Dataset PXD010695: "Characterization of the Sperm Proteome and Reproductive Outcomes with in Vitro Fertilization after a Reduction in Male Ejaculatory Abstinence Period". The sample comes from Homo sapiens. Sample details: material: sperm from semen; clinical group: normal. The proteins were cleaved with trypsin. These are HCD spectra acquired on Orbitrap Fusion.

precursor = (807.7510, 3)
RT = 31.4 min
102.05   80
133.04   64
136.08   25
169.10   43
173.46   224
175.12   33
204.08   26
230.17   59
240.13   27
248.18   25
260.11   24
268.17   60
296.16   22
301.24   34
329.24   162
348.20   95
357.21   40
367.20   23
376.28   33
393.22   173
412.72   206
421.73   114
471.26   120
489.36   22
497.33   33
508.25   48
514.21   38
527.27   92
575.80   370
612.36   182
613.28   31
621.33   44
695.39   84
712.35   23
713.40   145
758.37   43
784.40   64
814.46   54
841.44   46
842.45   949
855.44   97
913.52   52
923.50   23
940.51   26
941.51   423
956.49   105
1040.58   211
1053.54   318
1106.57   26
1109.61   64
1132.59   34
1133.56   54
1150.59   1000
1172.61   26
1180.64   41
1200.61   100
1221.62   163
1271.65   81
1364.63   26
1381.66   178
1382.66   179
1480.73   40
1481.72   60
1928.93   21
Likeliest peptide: [TMT6plex]-VPADTEVVC[Carbamidomethyl]APPTAYIDFAR
Assignment confidence: firm
Modifications: a TMT 6/10/11-plex tag on the N-terminus and carbamidomethylation on C9
Error: +2.6 ppm
Bonds covered: 17 of 19
Source protein: Triosephosphate isomerase (TPI1, P60174)
Neutral mass: 2420.231 Da
Residues whose order the peaks leave open: P2-A3, F18-A19
Assignments: 102.05 imm. E; 133.04 imm. C(cam); 136.08 imm. Y; 169.10 internal-PA; 175.12 y1; 230.17 intact tag; 260.11 internal-VC[Carbamidomethyl]; 296.16 internal-PPT; 301.24 a1; 329.24 b1; 367.20 internal-APPT; 393.22 y3; 497.33 b3; 508.25 y4; 514.21 internal-PADTE; 527.27 y9²⁺; 575.80 y10²⁺; 612.36 b4; 613.28 internal-PADTEV; 621.33 y5; 695.39 b5-H2O; 713.40 b5; 784.40 y6; 814.46 a6; 842.45 b6; 855.44 y7; 913.52 a7; 923.50 b7-H2O; 941.51 b7; 956.49 y8; 1040.58 b8; 1053.54 y9; 1133.56 y10-NH3; 1150.59 y10; 1172.61 a9; 1200.61 b9; 1221.62 y11; 1271.65 b10; 1364.63 y12-NH3; 1381.66 y12; 1382.66 y12 iso1; 1480.73 y13; 1481.72 y13 iso1